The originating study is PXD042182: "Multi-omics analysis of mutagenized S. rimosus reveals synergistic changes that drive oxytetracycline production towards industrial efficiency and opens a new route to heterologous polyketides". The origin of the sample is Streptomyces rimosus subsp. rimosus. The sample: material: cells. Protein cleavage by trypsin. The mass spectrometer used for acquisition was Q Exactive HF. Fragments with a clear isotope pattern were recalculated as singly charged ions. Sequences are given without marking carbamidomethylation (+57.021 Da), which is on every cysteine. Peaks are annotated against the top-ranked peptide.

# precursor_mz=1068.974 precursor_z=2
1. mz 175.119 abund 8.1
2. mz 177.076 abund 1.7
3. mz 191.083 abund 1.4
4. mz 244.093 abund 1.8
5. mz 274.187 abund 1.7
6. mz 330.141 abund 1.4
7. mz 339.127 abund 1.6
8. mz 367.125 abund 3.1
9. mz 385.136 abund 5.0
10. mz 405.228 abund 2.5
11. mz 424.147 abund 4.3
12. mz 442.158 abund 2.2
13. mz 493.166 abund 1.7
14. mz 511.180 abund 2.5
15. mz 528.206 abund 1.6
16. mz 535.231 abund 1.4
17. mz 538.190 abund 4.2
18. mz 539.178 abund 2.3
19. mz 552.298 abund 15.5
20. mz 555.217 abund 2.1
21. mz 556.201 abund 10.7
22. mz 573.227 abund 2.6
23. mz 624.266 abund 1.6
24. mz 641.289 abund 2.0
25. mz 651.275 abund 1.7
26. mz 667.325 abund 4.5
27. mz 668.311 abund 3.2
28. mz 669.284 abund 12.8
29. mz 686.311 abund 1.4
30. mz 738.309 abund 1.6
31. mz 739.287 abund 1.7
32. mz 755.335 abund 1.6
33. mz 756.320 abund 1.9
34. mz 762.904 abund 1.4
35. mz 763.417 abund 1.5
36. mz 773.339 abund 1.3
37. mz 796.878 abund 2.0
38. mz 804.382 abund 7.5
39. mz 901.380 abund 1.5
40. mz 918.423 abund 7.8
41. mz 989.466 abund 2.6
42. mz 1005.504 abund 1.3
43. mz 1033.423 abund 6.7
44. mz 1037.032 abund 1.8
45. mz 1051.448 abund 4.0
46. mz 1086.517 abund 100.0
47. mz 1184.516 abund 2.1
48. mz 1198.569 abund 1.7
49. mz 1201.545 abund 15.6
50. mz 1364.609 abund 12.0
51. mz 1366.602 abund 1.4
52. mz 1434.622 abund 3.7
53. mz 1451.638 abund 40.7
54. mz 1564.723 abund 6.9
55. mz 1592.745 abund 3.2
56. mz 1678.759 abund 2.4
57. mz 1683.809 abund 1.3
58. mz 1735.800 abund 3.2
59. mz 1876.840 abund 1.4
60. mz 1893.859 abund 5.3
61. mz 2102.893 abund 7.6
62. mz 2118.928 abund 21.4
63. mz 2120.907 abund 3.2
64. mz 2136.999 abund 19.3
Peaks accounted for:
* 175.119 = y1
* 274.187 = y2
* 405.228 = y3
* 552.298 = y4
* 667.325 = y5
* 804.382 = y6
* 918.423 = y7
* 989.466 = y8
* 1086.517 = y9
* 1201.545 = y10
* 1364.609 = y11
* 1451.638 = y12
* 1564.723 = y13
* 1678.759 = y14
* 1735.800 = y15
* 1893.859 = y17
* 244.093 = b2
* 573.227 = b6
* 686.311 = b7
* 773.339 = b8
* 1184.516 = y10-NH3
* 1434.622 = y12-NH3
* 1876.840 = y17-NH3
* 385.136 = b4-NH3
* 442.158 = b5-NH3
* 555.217 = b6-H2O
* 556.201 = b6-NH3
* 669.284 = b7-NH3
* 755.335 = b8-H2O
* 756.320 = b8-NH3
* 1033.423 = b10-H2O
* 330.141 = int(GTGN)
Suggested sequence: QDGTGNISYDPANHDFMVR
Match probability: 99%
Formula: C90H133N27O32S | Calculated mass: 2135.9331 Da | Explained intensity: 73% | Bonds covered: 16 of 18